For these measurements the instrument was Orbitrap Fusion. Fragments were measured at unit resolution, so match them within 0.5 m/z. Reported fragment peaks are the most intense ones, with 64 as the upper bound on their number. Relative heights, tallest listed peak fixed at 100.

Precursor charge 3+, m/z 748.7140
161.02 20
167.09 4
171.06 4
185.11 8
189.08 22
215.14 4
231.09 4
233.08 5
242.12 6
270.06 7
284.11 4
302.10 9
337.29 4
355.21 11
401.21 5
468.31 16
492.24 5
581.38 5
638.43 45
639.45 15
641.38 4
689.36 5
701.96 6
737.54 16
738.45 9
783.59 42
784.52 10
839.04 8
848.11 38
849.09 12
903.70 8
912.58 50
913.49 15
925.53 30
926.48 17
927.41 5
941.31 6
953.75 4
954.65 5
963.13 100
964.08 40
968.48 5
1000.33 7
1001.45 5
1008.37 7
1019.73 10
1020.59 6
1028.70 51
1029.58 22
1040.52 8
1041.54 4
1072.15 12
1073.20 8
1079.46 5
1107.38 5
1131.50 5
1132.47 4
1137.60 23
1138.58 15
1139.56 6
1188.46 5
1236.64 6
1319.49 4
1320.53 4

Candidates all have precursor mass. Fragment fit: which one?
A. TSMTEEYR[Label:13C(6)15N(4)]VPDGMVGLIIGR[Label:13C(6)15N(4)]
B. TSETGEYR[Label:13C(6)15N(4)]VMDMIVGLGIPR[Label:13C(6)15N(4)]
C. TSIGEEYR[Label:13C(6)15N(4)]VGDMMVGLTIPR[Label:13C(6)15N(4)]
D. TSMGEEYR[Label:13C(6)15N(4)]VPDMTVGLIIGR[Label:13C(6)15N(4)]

Answer: A, TSMTEEYR[Label:13C(6)15N(4)]VPDGMVGLIIGR[Label:13C(6)15N(4)]. Matches (b and y ions) = 22 for A, 8 for B, 6 for C and 13 for D.

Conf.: near certain
Annotation: y1 185.11, y2 242.12, y3 355.21, y4 468.31, y5 581.38, y6 638.43, y7 737.54, y9 925.53, y10 1040.52, y11 1137.60, y12 1236.64, y13(2+) 701.96, y14(2+) 783.59, y15(2+) 848.11, y16(2+) 912.58, y17(2+) 963.13, y18(2+) 1028.70, y19(2+) 1072.15, b2 189.08, b8 1008.37, b9 1107.38, b11 1319.49, y1-H2O 167.09, y3-H2O 337.29, y15-H2O(2+) 839.04, y18-H2O(2+) 1019.73, b2-H2O 171.06, b3-H2O 302.10, a9 1079.46, a2 or b3(2+) 161.02, y6 13C 639.45, y7 13C 738.45, y9 13C 926.48, y10 13C 1041.54, y11 13C 1138.58, b11 13C 1320.53